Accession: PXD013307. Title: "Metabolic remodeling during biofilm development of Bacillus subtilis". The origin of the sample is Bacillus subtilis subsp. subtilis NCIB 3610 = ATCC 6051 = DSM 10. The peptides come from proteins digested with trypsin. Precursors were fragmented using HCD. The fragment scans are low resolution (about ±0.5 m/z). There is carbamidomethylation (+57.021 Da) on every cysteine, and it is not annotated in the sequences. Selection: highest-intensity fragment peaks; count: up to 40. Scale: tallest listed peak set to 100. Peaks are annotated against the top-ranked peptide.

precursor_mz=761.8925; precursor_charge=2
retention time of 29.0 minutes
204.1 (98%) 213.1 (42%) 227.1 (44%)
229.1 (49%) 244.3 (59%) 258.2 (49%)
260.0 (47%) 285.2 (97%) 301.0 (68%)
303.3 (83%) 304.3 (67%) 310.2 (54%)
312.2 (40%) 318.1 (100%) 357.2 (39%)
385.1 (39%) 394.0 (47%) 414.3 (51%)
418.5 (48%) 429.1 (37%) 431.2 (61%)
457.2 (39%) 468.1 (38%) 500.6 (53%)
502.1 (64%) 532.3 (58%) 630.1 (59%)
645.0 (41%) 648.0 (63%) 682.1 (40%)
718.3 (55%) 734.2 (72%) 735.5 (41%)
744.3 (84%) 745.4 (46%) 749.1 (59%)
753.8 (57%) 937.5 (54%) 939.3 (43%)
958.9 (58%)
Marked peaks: y3+ 318.1 | y2+ 204.1 | y11++ 648.0 | y4+ 431.2 | y5+ 532.3 | b2+ 229.1
What it could be:
  IDYDKNEITLNGK, 0.99
Modified residues: none | Chemical formula: C66H107N17O24 | Precursor error: +1.9 ppm | Explained intensity: 19% | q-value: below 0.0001 | Protein: Fructose-1,6-bisphosphatase class 3 (fbp, Q45597) | Organism: Bacillus subtilis | Neutral mass: 1521.770 Da | Residues the ladder does not order: I1-D2, Y3-I8, G12-K13